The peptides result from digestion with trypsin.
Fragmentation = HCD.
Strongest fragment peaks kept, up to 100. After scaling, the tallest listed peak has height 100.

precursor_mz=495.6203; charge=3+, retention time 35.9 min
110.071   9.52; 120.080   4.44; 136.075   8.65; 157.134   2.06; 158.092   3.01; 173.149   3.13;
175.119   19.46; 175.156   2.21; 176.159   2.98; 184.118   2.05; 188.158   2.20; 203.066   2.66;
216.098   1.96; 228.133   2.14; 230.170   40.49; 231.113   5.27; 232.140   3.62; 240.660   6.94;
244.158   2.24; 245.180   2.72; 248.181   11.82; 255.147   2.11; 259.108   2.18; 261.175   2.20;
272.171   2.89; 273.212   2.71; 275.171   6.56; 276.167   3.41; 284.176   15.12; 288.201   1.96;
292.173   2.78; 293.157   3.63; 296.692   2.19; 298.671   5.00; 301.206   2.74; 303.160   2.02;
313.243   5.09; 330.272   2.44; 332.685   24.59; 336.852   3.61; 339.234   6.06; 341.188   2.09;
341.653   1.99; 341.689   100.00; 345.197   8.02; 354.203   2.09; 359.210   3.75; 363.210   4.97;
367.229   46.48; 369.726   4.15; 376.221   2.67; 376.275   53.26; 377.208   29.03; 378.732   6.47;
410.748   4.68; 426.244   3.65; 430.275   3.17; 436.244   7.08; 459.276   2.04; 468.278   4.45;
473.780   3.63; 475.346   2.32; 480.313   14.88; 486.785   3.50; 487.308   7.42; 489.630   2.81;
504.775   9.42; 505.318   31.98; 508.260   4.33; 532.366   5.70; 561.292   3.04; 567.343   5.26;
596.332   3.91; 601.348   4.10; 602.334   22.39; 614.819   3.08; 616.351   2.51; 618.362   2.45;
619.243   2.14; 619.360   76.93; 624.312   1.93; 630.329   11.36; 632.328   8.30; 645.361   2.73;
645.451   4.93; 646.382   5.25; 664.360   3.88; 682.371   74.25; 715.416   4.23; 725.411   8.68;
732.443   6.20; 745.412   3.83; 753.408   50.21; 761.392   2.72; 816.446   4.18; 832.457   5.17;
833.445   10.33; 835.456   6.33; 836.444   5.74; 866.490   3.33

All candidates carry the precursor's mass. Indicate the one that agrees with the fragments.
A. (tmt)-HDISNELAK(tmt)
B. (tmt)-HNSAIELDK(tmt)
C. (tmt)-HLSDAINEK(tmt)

Candidate C, (tmt)-HLSDAINEK(tmt). Matching the b and y ions to the spectrum gives 5 for A, 4 for B and 15 for C.

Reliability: 0.99
Explained peaks: 341.69 = b4 2+, 619.36 = y3, 682.37 = b4, 376.28 = y1, 753.41 = b5, 367.23 = b1, 230.17 = whole tag, 505.32 = y2, 377.21 = b5 2+, 332.69 = b4-H2O 2+, 602.33 = y3-NH3, 284.18 = b3 2+, 480.31 = b2, 110.07 = immonium H, 725.41 = a5, 487.31 = y2-H2O, 240.66 = b2 2+, 275.17 = b3-H2O 2+, 732.44 = y4, 339.23 = a1, 567.34 = b3, 715.42 = y4-NH3, 601.35 = y3-H2O, 664.36 = b4-H2O, 866.49 = b6, 203.07 = internal-SD, 244.16 = y2-H2O 2+, 228.13 = internal-IN, 184.12 = b1 2+